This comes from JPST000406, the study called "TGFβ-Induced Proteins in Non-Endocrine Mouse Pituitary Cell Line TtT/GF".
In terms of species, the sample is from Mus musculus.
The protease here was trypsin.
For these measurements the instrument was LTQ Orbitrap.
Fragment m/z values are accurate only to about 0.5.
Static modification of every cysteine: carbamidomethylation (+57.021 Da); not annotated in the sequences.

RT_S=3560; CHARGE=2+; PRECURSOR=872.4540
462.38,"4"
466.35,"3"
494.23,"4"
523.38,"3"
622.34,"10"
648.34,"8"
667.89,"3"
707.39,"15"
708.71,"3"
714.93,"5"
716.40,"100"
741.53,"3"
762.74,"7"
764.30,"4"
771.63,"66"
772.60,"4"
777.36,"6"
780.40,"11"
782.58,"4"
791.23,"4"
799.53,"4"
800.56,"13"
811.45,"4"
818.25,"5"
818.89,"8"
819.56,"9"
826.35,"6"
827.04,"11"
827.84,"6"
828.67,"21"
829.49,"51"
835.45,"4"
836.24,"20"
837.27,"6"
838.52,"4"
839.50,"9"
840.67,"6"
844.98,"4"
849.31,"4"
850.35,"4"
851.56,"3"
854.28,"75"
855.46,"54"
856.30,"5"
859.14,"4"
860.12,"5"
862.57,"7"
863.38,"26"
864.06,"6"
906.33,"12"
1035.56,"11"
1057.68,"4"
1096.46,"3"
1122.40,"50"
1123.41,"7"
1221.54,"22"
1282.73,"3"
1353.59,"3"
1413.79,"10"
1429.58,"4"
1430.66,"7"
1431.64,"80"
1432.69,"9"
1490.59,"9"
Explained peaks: y5+ 648.34; y6+ +E 777.36; y7+ +E 906.33; y8+ +E 1035.56; y9+ +S 1122.40; y10+ +V 1221.54; y11++ +I 667.89; y12+ +P 1431.64; y12++ 716.40; y13++ +Q 780.40; b5+ 523.38; b6+ +V 622.34; b10+ 1096.46; b12+ +WA 1353.59; b13+ +H 1490.59; y12-H2O++ 707.39; prec-H2O++ 863.38; y9+ 13C 1123.41; y12+ 13C 1432.69
Assignment: ALQPIVSEEEWAHTK(+6) (0.99)
PTMs: a heavy SILAC label on K15; Chemical formula: C72[13C]6H120N20O25; Monoisotopic mass: 1742.8935 Da; Cleavages seen: 11 of 14; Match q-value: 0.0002; From protein: Carnitine O-acetyltransferase (Crat, P47934); Position in protein: 53-67; Organism: Mus musculus; Precursor neutral mass: 1742.893 Da; Order not fixed by the main ion series: A1-L2, W11-A12, T14-K15